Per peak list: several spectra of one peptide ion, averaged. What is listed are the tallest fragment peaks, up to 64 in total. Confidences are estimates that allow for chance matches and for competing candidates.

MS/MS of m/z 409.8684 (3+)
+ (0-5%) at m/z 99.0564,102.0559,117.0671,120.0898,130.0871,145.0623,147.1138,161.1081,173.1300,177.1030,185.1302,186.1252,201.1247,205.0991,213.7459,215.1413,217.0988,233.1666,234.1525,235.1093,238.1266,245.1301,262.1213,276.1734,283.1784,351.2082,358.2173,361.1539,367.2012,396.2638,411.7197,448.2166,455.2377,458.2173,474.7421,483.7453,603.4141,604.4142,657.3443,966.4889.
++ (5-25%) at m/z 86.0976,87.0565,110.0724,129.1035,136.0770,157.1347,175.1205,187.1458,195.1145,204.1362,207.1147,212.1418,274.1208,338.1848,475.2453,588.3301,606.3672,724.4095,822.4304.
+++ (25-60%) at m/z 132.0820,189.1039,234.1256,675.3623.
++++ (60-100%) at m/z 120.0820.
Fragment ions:
  175.1205 y1 +R
  338.1848 y2 +Y
  475.2453 y3 +H
  238.1266 y3++
  588.3301 y4 +L
  675.3623 y5 +S
  822.4304 y6 +F
  411.7197 y6++
  455.2377 y7++ +S
  966.4889 y8 +G
  483.7453 y8++
  262.1213 b2 +(cam)-GF
  458.2173 y3-NH3
  474.7421 y8-H2O++
  87.0565 a1
  234.1256 a2
  117.0671 internal GS-CO
  145.0623 internal GS
  173.1300 internal SL-CO
  177.1030 internal FG-CO
  201.1247 internal SL
  205.0991 internal FG
  207.1147 internal SF-CO
  217.0988 internal SF-H2O
  235.1093 internal SF
  86.0976 imm(L/I)
  110.0724 imm(H)
  120.0820 imm(F)
  136.0770 imm(Y)
Proposed sequence: (cam)-GFGSFSLHYR, confident, 99%
Matched intensity: 62%
Source protein: Integration host factor subunit beta (ihfB, P0A6Y1)
Position in protein: 47-56
Organism: Escherichia coli

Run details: Sample from Escherichia coli. How were the ions fragmented? By HCD.